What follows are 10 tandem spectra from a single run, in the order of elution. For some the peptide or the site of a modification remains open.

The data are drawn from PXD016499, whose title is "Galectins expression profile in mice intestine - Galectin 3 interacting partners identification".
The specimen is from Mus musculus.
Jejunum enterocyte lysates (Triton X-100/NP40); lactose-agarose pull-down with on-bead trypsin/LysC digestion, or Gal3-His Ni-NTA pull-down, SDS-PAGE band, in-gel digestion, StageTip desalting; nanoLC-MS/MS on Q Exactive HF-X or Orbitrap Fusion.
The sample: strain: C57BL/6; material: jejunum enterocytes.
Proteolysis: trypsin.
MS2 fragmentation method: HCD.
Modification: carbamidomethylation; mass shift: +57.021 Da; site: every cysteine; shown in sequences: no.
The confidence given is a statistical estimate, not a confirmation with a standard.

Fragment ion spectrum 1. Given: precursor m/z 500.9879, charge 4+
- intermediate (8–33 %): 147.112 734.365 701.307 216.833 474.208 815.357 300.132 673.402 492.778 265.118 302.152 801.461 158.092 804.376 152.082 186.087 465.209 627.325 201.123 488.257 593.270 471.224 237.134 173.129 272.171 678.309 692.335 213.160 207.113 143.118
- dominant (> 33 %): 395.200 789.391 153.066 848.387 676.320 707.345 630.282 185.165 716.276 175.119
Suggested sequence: [Acetyl]-HLNSHMNALHQGMQANR [very low]
Precursor neutral mass: 1999.922 Da
Peak annotations: 175.119 -> y1, 488.257 -> y4, 676.320 -> y6, 804.376 -> y7, 471.224 -> y8^2, 474.208 -> b8^2, 158.092 -> y1-17, 465.209 -> b8-18^2, 152.082 -> a1

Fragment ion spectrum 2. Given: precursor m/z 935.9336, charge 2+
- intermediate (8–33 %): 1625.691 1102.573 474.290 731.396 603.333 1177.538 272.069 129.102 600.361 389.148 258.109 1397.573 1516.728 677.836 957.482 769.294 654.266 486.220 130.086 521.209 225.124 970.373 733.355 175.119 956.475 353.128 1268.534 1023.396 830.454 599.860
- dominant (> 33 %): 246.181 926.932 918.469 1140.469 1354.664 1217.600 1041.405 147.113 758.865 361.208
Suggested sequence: [Acetyl]-CSVQHDSNAVQELDVK [moderate]
Precursor neutral mass: 1869.853 Da
Peak annotations: 147.113 -> y1, 246.181 -> y2, 361.208 -> y3, 474.290 -> y4, 603.333 -> y5, 731.396 -> y6, 830.454 -> y7, 1102.573 -> y10, 1217.600 -> y11, 1354.664 -> y12, 677.836 -> y12^2, 389.148 -> b3, 654.266 -> b5, 769.294 -> b6, 970.373 -> b8, 1041.405 -> b9, 521.209 -> b9^2, 1140.469 -> b10, 1268.534 -> b11, 1397.573 -> b12, 1625.691 -> b14, 129.102 -> y1-18, 130.086 -> y1-17, 733.355 -> y13-17^2, 272.069 -> b2-18, 1023.396 -> b9-18, 926.932 -> parent-18^2, 258.109 -> int QE, 486.220 -> int QELD

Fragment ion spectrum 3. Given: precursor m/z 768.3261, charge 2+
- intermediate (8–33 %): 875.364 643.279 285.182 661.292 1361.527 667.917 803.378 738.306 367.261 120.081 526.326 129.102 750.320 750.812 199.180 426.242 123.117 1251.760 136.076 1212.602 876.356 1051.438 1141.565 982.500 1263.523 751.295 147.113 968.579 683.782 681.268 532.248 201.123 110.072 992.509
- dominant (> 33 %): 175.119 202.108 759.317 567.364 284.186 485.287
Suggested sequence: unidentified
Precursor neutral mass: 1534.638 Da

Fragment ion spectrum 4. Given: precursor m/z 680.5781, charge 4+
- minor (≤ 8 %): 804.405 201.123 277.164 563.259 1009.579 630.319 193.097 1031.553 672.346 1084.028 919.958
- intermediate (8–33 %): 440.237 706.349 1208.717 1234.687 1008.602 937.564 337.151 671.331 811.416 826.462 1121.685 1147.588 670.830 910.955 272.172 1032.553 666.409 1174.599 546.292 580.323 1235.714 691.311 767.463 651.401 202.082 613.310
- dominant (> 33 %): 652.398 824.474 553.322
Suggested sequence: AVSGGYSCVTM[Oxidation]GGDH[Oxidation]SLAIGTIIGHAR [very low]
Precursor neutral mass: 2718.283 Da
Peak annotations: 440.237 -> y4, 553.322 -> y5, 277.164 -> y5^2, 666.409 -> y6, 767.463 -> y7, 824.474 -> y8, 937.564 -> y9, 1008.602 -> y10, 1121.685 -> y11, 1208.717 -> y12, 919.958 -> y18^2, 910.955 -> y18-18^2, 1084.028 -> y21-18^2, 202.082 -> int SGG

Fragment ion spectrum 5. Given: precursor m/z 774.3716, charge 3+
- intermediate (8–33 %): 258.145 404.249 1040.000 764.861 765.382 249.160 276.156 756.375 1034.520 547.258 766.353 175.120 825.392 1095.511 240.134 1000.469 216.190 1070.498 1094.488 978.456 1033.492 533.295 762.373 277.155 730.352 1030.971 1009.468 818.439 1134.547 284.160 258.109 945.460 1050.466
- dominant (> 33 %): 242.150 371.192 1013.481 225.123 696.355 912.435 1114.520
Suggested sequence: IQEITEQLDITTSEYEKEK, carrying an aluminium ion in place of three protons (+23.958 Da) at an undetermined site [high]
Precursor neutral mass: 2320.093 Da
Peak annotations: 276.156 -> y2, 404.249 -> y3, 533.295 -> y4, 696.355 -> y5, 825.392 -> y6, 912.435 -> y7, 1013.481 -> y8, 1114.520 -> y9, 242.150 -> b2, 371.192 -> b3, 1094.488 -> b9, 258.145 -> y2-18, 1095.511 -> y18-18^2, 225.123 -> b2-17, 258.109 -> int QE

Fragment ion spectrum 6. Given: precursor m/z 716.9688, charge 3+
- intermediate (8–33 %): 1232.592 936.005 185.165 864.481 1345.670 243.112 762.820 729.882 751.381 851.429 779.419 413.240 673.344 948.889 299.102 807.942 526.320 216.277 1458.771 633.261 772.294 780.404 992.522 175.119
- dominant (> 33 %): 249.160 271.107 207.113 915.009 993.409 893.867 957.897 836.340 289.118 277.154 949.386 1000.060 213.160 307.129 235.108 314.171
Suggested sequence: YAQDFGVVEESCFPYTAK plus a calcium ion in place of two protons (+37.947 Da), site not determined [very low]
Precursor neutral mass: 2147.885 Da
Peak annotations: 762.820 -> y13^2, 893.867 -> y15^2, 957.897 -> y16^2, 993.409 -> y17^2, 235.108 -> b2, 948.889 -> y16-18^2, 949.386 -> y16-17^2, 207.113 -> a2

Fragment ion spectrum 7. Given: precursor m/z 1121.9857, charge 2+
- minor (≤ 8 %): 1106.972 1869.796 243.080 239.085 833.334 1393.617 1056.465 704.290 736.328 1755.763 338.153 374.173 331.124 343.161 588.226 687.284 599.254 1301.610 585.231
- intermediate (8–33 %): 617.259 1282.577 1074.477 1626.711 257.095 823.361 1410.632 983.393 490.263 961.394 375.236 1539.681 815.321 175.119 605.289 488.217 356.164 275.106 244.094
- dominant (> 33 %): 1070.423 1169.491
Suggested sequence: [Delta:H(2)C(2)]-M[Oxidation]TVNESEQLVSCSMDDTVR [moderate]
Precursor neutral mass: 2241.957 Da
Peak annotations: 175.119 -> y1, 375.236 -> y3, 490.263 -> y4, 605.289 -> y5, 736.328 -> y6, 823.361 -> y7, 983.393 -> y8, 1070.423 -> y9, 1169.491 -> y10, 1282.577 -> y11, 1410.632 -> y12, 1539.681 -> y13, 1626.711 -> y14, 1755.763 -> y15, 1869.796 -> y16, 275.106 -> b2, 374.173 -> b3, 488.217 -> b4, 617.259 -> b5, 704.290 -> b6, 833.334 -> b7, 961.394 -> b8, 1074.477 -> b9, 1393.617 -> y12-17, 257.095 -> b2-18, 356.164 -> b3-18, 599.254 -> b5-18, 815.321 -> b7-18, 1056.465 -> b9-18, 244.094 -> int NE, 331.124 -> int NES, 343.161 -> int VNE

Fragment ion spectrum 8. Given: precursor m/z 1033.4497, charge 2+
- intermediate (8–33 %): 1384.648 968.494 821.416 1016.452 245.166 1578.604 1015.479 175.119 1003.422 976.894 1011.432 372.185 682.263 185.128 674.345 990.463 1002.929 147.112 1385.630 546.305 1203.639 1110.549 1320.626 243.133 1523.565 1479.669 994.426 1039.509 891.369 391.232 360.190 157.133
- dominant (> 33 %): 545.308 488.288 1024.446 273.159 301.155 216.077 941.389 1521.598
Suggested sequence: LATGSDDNCAAFFEGPPFK with a sodium ion in place of a proton (+21.982 Da); the site is not settled [high]
Precursor neutral mass: 2064.885 Da
Peak annotations: 147.112 -> y1, 391.232 -> y3, 488.288 -> y4, 545.308 -> y5, 674.345 -> y6, 821.416 -> y7, 968.494 -> y8, 1039.509 -> y9, 1110.549 -> y10, 1384.648 -> y12, 941.389 -> y17^2, 976.894 -> y18^2, 185.128 -> b2, 682.263 -> b7, 1521.598 -> b14, 1578.604 -> b15, 157.133 -> a2, 1024.446 -> parent-18^2

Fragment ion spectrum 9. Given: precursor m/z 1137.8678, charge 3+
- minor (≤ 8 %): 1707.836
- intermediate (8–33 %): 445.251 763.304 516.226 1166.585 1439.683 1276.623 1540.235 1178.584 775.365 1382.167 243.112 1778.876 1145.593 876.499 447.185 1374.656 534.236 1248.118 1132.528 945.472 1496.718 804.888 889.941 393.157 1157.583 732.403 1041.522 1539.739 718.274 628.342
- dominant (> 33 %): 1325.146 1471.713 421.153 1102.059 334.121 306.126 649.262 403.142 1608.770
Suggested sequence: [Delta:H(2)C(2)]-CFSIDNPGYEPEVVAVHPGGDTVAVGGTDGNVR [high]
Modifications: an acetaldehyde adduct on the N-terminus; Calculated mass: 3410.5837 Da; Matched intensity: 89%; Bond coverage: 18 of 32; Precursor neutral mass: 3410.582 Da
Peak annotations: 445.251 -> y4, 775.365 -> y8, 945.472 -> y10, 1145.593 -> y12, 1374.656 -> y15, 1471.713 -> y16, 1608.770 -> y17, 804.888 -> y17^2, 1707.836 -> y18, 1778.876 -> y19, 889.941 -> y19^2, 1102.059 -> y23^2, 1166.585 -> y24^2, 1248.118 -> y25^2, 1276.623 -> y26^2, 1325.146 -> y27^2, 1382.167 -> y28^2, 1439.683 -> y29^2, 1539.739 -> y31^2, 334.121 -> b2, 421.153 -> b3, 534.236 -> b4, 649.262 -> b5, 763.304 -> b6, 1157.583 -> y24-18^2, 403.142 -> b3-18, 516.226 -> b4-18, 306.126 -> a2, 393.157 -> a3, 447.185 -> int PGYE, 1540.235 -> y31^2 isotope

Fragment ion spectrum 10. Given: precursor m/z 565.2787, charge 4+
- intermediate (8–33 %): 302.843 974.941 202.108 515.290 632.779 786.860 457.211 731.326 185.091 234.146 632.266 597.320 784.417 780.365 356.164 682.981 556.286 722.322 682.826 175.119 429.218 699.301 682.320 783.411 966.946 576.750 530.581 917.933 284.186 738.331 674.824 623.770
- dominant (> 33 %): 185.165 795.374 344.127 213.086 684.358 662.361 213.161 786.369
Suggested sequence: LVPDMIPEVVSEQVSSYLSK plus a calcium ion in place of two protons (+37.947 Da), site not determined [high]
Precursor neutral mass: 2257.086 Da
Peak annotations: 234.146 -> y2, 597.320 -> y5, 684.358 -> y6, 783.411 -> y7, 632.779 -> y11^2, 682.320 -> y12^2, 795.374 -> y14^2, 974.941 -> y17^2, 213.161 -> b2, 556.286 -> b5, 738.331 -> y13-17^2, 786.369 -> y14-18^2, 786.860 -> y14-17^2, 185.165 -> a2, 185.091 -> int PD-28, 213.086 -> int PD, 344.127 -> int PDM, 457.211 -> int PDMI, 682.826 -> y12^2 isotope